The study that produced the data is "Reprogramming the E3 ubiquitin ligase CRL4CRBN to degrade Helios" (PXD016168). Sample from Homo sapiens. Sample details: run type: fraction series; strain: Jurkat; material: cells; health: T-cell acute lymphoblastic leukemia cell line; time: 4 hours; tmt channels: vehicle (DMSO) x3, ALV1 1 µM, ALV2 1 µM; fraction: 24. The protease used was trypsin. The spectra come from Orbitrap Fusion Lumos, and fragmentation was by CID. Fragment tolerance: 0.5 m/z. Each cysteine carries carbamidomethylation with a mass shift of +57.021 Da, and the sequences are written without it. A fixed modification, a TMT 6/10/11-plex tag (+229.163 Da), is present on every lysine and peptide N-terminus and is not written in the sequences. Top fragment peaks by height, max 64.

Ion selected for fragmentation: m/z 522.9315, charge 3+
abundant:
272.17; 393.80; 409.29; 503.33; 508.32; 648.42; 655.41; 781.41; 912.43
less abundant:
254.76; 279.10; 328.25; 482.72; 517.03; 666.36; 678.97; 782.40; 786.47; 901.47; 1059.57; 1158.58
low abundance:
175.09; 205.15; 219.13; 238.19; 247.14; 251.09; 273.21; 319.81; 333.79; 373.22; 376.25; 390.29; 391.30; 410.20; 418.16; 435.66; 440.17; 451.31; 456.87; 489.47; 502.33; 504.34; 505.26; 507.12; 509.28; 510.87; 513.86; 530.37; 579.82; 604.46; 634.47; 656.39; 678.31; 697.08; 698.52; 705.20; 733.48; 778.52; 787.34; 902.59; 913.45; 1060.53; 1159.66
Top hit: CIYDMFVHPR [high, 99%]
Molecular formula: C68[13C]4H108N17[15N]O17S2 | Cleavages seen: 9 of 9 | Source protein: Histone-lysine N-methyltransferase SETD7 (SETD7, Q8WTS6) | Protein positions: 303-312 | Species: Homo sapiens | Measured neutral mass: 1565.773 Da | Peptide ends: one end was not made by the enzyme
Assignments:
781.41,b4
409.29,y3
508.32,y4
912.43,b5
393.80,y6²⁺
655.41,y5
648.42,b8²⁺
503.33,b2
272.17,y2
1059.57,b6
328.25,y5²⁺
1158.58,b7
517.03,p-H2O³⁺
786.47,y6
901.47,y7
254.76,y4²⁺
666.36,b3
782.40,b4 13C
205.15,y3²⁺
451.31,y7²⁺
509.28,y4 13C
913.45,b5 13C
656.39,y5 13C
410.20,y3 13C
504.34,b2 13C
530.37,b6²⁺
175.09,y1
456.87,b5²⁺
1060.53,b6 13C
1159.66,b7 13C
902.59,y7 13C
579.82,b7²⁺
787.34,y6 13C
390.29,b1
697.08,b9²⁺